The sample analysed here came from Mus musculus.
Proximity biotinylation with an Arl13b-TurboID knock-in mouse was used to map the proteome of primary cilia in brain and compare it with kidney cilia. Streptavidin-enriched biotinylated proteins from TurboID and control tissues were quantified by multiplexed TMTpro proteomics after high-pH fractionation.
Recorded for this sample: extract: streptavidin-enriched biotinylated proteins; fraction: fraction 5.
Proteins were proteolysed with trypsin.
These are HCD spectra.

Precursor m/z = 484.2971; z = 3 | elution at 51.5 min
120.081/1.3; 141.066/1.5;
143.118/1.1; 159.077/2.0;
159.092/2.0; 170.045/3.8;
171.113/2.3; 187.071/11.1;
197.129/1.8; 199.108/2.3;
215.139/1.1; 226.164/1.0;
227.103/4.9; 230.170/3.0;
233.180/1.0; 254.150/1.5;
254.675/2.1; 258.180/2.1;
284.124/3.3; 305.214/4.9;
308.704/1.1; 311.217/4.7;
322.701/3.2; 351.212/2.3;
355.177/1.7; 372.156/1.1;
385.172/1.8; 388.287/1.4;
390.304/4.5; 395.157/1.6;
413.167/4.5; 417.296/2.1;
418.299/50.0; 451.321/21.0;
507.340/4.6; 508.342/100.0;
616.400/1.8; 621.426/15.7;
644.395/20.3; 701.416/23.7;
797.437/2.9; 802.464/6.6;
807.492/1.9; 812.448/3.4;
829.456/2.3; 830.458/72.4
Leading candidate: (+304.21)-LPEGELGK(+304.21)
Confidence: 99%
Elemental formula: C53[13C]14H113N11[15N]4O19
Precursor mass error: +0.4 ppm
Intensity explained: 89%
Bond coverage: 6 of 7
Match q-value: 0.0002
Precursor neutral mass: 1449.869 Da
Order not shown by the fragments: P2-E3
Matched peaks: 143.118 int LG-CO; 159.077 int EG-CO; 171.113 int LG; 187.071 int EG; 199.108 int PE-CO; 226.164 y1²⁺; 227.103 int PE; 254.675 y2²⁺; 284.124 int PEG; 305.214 tag ion; 311.217 y3²⁺; 390.304 a1; 413.167 int PEGE; 418.299 b1; 451.321 y1; 508.342 y2; 616.400 a3; 621.426 y3; 644.395 b3; 701.416 b4; 802.464 a5; 807.492 y5; 812.448 b5-H2O; 830.458 b5